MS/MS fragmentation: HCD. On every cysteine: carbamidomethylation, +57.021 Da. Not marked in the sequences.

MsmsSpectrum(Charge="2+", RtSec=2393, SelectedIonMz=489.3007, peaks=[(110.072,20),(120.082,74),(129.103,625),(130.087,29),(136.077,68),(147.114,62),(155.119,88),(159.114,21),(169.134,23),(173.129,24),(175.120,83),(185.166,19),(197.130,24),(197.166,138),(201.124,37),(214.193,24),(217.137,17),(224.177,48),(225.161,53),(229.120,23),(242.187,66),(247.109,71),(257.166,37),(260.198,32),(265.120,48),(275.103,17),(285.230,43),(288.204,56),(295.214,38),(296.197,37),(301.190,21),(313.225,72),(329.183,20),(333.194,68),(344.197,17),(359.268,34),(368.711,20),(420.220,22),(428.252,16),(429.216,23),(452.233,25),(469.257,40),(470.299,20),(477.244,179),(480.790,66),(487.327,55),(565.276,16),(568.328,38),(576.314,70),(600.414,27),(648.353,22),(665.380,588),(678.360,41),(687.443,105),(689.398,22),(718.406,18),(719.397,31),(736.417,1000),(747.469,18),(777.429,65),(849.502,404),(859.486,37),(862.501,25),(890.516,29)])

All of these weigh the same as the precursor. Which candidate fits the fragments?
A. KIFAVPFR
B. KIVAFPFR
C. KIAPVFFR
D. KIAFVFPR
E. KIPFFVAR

Candidate C: KIAPVFFR. b and y ions matched to peaks: 5 for A, 5 for B, 10 for C, 8 for D and 5 for E.

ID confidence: 99%
Peak annotations: 736.417 y6, 665.380 y5, 849.502 y7, 175.120 y1, 120.082 immonium F, 313.225 b3, 333.194 y5 2+, 242.187 b2, 480.790 precursor-NH3 2+, 225.161 b2-NH3, 224.177 b2-H2O, 285.230 a3, 469.257 y3, 568.328 y4, 295.214 b3-H2O, 296.197 b3-NH3, 719.397 y6-NH3, 452.233 y3-NH3, 214.193 a2, 197.130 b4-NH3 2+, 648.353 y5-NH3, 368.711 y6 2+, 344.197 int. PVF